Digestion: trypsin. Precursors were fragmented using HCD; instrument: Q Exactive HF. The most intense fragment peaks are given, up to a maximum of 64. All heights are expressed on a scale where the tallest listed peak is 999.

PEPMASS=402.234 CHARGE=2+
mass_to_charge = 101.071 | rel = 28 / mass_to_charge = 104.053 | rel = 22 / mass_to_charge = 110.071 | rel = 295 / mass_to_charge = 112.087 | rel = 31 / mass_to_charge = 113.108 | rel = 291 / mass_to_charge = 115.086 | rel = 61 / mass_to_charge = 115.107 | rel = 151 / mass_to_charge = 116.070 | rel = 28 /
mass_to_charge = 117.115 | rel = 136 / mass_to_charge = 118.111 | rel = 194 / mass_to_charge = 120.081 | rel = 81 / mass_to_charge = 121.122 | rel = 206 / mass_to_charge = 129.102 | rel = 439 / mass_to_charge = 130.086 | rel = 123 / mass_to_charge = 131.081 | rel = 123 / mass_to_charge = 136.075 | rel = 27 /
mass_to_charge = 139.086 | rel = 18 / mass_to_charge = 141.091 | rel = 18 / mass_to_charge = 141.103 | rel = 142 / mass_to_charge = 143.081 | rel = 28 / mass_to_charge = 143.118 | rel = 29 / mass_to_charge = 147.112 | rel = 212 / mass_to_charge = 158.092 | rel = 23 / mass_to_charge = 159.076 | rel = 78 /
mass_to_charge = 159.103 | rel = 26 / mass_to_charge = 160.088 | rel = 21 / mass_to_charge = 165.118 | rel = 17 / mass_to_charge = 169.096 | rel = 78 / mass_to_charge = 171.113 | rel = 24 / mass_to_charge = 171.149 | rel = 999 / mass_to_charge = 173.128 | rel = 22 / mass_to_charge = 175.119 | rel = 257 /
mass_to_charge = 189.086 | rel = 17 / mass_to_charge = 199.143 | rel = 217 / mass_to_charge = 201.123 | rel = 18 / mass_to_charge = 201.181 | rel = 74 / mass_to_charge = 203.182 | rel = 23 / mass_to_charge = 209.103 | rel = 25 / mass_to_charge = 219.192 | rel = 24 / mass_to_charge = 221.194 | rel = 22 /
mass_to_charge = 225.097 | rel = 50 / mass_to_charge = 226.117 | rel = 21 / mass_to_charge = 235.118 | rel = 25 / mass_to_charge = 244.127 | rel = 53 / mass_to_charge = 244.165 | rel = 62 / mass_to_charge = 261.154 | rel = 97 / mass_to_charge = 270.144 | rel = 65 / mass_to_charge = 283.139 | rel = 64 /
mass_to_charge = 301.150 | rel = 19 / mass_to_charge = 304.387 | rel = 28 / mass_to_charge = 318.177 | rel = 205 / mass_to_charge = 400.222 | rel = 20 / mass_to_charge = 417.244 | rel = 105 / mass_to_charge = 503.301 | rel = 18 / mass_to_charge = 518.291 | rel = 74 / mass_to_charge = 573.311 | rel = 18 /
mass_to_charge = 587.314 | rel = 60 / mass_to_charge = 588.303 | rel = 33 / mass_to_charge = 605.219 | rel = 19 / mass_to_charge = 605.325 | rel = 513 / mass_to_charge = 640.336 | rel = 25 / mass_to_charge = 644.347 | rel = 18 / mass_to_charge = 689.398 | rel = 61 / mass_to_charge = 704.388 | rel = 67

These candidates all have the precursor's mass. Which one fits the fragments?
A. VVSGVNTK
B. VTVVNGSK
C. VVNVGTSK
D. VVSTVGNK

D (VVSTVGNK). Matched b and y ions: 5 for A, 3 for B, 4 for C and 8 for D.

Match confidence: 0.99
Peak labels: y1-H2O 129.102, y1-NH3 130.086, y1 147.112, a2 171.149, int(TV-CO) 173.128, int(ST) 189.086, b2 199.143, int(TV) 201.123, y2-NH3 244.127, y2 261.154, y3-NH3 301.150, y3 318.177, y4-NH3 400.222, y4 417.244, y5 518.291, y6-H2O 587.314, y6-NH3 588.303, y6 605.325, y7 704.388